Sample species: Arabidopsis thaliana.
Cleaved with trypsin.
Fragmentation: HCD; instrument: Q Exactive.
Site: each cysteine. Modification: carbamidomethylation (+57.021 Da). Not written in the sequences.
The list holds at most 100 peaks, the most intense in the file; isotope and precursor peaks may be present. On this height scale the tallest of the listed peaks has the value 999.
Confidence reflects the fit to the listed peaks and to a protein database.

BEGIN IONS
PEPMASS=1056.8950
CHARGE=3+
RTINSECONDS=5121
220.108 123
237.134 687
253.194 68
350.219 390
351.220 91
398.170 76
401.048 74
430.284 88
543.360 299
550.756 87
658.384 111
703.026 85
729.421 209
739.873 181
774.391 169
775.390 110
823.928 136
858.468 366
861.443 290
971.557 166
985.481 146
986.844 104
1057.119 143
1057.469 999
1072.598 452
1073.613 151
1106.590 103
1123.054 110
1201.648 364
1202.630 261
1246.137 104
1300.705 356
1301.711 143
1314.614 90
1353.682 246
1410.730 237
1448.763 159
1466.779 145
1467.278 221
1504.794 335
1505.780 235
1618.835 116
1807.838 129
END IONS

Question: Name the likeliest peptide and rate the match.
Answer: VHILTDGRDVLDGSSVGFVETLEADLAALR (fairly confident)

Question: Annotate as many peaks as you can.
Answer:
mz,ion
237.134,b2
350.219,b3
351.220,b3 isotope
430.284,y4
543.360,y5
658.384,y6
729.421,y7
739.873,b14++
774.391,b15-H2O++
823.928,b16-H2O++
858.468,y8
861.443,b17++
971.557,y9
1072.598,y10
1106.590,b10
1201.648,y11
1202.630,b11-NH3
1300.705,y12
1301.711,y12 isotope
1353.682,y26++
1466.779,y28++
1467.278,y28++ isotope
1504.794,y14

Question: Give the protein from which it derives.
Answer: Probable 2,3-bisphosphoglycerate-independent phosphoglycerate mutase 2 (PGM2, Q9M9K1), residues 164 to 193; number of other genes with the same peptide: 1.